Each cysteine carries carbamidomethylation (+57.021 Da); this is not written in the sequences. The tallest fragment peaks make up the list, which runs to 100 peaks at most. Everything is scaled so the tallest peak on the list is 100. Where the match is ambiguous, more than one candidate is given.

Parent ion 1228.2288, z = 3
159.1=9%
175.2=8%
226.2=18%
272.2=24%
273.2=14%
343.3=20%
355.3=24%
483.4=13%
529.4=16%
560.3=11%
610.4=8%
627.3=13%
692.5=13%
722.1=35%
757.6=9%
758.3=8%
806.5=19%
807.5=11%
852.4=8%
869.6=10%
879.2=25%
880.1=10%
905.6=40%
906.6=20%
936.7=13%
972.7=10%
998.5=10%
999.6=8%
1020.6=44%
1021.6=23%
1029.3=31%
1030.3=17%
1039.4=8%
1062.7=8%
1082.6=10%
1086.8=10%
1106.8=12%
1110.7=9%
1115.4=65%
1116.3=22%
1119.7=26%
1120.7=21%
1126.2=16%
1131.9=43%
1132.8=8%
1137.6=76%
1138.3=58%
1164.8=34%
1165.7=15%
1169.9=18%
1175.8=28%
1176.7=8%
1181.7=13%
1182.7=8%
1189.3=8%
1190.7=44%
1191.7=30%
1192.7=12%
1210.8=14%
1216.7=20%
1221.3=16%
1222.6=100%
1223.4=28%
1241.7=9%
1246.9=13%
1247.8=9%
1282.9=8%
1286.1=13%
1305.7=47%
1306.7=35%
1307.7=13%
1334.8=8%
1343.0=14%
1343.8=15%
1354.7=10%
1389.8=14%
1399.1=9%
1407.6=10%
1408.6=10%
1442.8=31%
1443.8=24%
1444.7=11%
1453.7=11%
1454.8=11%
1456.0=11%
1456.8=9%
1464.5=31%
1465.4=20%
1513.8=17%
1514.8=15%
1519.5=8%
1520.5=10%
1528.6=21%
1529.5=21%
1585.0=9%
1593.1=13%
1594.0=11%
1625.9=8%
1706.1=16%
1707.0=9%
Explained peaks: y1+ 175.2 | y2+ 272.2 | y3+ 343.3 | y4+ 529.4 | y5+ 692.5 | y6+ 806.5 | y7+ 905.6 | y8+ 1020.6 | y9+ 1119.7 | y10+ 1190.7 | y11+ 1305.7 | y12+ 1442.8 | y12++ 722.1 | y13+ 1513.8 | y13++ 757.6 | y17++ 972.7 | y18++ 1029.3 | y20++ 1115.4 | y21++ 1164.8 | y23++ 1286.1 | y26++ 1464.5 | y30++ 1706.1 | b6+ 627.3 | b8+ 869.6 | b9+ 998.5 | b11+ 1241.7 | b12+ 1354.7 | b13+ 1453.7 | b15+ 1625.9 | b24++ 1282.9 | b26++ 1389.8 | b6-NH3+ 610.4 | b8-NH3+ 852.4 | prec-H2O+++ 1222.6 | y6+ isotope 807.5 | y7+ isotope 906.6 | y8+ isotope 1021.6 | y9+ isotope 1120.7 | y10+ isotope 1191.7 | y11+ isotope 1306.7 | y12+ isotope 1443.8 | b13+ isotope 1454.8 | y13+ isotope 1514.8
Peptide candidates: {"SANPQEKNENELVGDNADN[+0.9840]EAHDAVDVNYWAPR": "50%", "SANPQEKNENELVGDN[+0.9840]ADNEAHDAVDVNYWAPR": "25%", "another sequence or form": "25%"}
Positional isomers that this scan does not fully resolve.
Precursor neutral mass: 3681.665 Da

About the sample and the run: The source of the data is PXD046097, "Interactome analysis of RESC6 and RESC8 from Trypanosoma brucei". The sample analysed here came from Trypanosoma brucei. The study asks how the organizer protein RESC14 shapes protein interactions within the RNA editing substrate binding complex in Trypanosoma brucei mitochondria. RESC6 and RESC8 were TurboID-tagged in a RESC14 RNAi background, biotinylated mitochondrial proteins were pulled down with streptavidin, and the parental 29-13 cells served as the negative control. Conditions of this sample: strain: procyclic form 29-13; material: mitochondrial extract; extract: streptavidin pulldown of biotinylated proteins; genotype: RESC8-TurboID, RESC14 RNAi. Digested with trypsin. Mass spectrometer: Orbitrap Fusion Lumos. Fragmentation method: HCD. Fragment masses are of low resolution, good to about 0.5 m/z.